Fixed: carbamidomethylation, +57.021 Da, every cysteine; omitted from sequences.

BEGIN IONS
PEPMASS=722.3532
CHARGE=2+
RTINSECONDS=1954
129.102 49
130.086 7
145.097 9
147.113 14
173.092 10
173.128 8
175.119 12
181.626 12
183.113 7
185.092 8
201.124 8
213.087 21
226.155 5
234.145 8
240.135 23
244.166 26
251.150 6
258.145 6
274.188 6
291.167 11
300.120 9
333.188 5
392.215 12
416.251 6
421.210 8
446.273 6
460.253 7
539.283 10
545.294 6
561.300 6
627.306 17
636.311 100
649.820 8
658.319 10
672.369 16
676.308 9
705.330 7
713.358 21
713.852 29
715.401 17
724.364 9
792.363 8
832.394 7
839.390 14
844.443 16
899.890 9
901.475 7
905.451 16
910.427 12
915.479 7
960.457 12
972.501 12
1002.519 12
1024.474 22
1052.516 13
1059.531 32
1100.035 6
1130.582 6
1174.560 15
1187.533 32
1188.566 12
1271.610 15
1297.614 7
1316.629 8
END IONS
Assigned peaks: y1 = 147.113 | y2 = 244.166 | y4 = 416.251 | y5 = 545.294 | y7 = 715.401 | y8 = 844.443 | y9 = 915.479 | y10 = 972.501 | y11 = 1059.531 | y12 = 1174.560 | y13 = 1271.610 | y13++ = 636.311 | b2 = 173.092 | y1-H2O = 129.102 | y1-NH3 = 130.086 | y2-H2O = 226.155 | y13-H2O++ = 627.306 | a2 = 145.097 | int PD-CO = 185.092 | int PD = 213.087 | int PDS = 300.120
Interpretation: ATPDSGAEGIETAPK [firm, 99%]
Mods: none | Intensity explained: 46% | Cleavages seen: 11 of 14 | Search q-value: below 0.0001 | Order taken from the database: A1-T2, G9-I10, T12-A13
Looks chimeric with: EKYNADYDLSAR, 2+, precursor 722.84. Ions: y1 = 175.119 | b2 = 258.145 | y3 = 333.188 | b3 = 421.210 | y4 = 446.273 | y5 = 561.300 | y6 = 724.364 | y7 = 839.390 | y8 = 910.427 | y9 = 1024.474 | y10 = 1187.533

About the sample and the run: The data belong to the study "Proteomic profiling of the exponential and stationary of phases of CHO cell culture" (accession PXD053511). The sample derives from Cricetulus griseus. Sample conditions: strain: CHO-K1GS (non-antibody producing); material: cell pellet; medium: CD FortiCHO with 4 mM L-glutamine; treatment: cycloheximide before harvest; dose: 100 µg/ml for 5 min; time: 96 h (exponential phase). The proteins were cleaved with trypsin. Note that the data were acquired on Orbitrap Eclipse with HCD fragmentation.